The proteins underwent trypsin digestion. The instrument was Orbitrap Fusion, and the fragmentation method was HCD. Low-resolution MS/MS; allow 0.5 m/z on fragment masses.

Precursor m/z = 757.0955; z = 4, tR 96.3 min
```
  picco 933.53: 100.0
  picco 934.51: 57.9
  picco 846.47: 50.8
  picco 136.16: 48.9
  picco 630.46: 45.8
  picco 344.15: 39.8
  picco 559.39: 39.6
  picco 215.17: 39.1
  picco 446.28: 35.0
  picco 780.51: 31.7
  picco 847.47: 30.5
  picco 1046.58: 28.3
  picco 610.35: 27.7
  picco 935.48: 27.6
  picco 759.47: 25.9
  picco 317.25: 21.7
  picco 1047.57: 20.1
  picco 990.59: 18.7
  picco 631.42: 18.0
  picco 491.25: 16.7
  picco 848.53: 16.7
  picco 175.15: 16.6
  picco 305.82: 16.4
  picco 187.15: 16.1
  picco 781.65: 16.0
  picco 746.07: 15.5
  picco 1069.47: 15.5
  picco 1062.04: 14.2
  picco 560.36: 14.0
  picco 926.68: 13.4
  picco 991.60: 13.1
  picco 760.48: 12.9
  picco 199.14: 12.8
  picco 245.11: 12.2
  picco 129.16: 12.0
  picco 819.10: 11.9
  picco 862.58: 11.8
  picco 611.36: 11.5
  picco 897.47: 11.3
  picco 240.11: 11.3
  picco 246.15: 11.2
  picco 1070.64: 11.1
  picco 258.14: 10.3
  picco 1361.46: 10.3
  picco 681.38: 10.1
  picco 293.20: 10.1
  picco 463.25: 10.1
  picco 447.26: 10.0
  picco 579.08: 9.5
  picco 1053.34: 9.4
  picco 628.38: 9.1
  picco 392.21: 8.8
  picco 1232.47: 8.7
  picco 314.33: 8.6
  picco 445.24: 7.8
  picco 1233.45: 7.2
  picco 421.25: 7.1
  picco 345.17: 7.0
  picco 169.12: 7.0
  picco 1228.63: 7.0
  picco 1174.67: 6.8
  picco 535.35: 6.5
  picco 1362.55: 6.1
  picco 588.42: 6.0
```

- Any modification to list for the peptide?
  No, nothing to report.

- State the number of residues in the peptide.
  Residue count: 27.

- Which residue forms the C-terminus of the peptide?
  R, that is, arginine.

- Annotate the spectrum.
    175.15 y(1) +R
  317.25 y(3) +AA
  446.28 y(4) +E
  559.39 y(5) +L
  630.46 y(6) +A
  759.47 y(7) +E
  846.47 y(8) +S
  933.53 y(9) +S
  1046.58 y(10) +L
  1174.67 y(11) +Q
  215.17 b(2) +VD
  344.15 b(3) +E
  491.25 b(4) +F
  588.42 b(5) +P
  1228.63 b(11)
  780.51 b(14)^2+ +SDE
  926.68 b(16)^2+ +YE
  990.59 b(17)^2+ +Q
  187.15 a(2)
  463.25 a(4)
  136.16 Imm-Y
  447.26 y(4) 13C
  631.42 y(6) 13C
  760.48 y(7) 13C
  847.47 y(8) 13C
  934.51 y(9) 13C
  1047.57 y(10) 13C

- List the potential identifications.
  VDEFPLCGHMVSDEYEQLSSEALEAAR
P(correct): 0.99

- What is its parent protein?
  Large ribosomal subunit protein uL16-like (Rpl10l, P86048), residues 43 to 69 (other genes whose proteins hold it: 3).

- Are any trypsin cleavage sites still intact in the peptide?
  Count: 0.

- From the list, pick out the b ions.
  b2, b3, b4, b5, b11, b14, b16 and b17.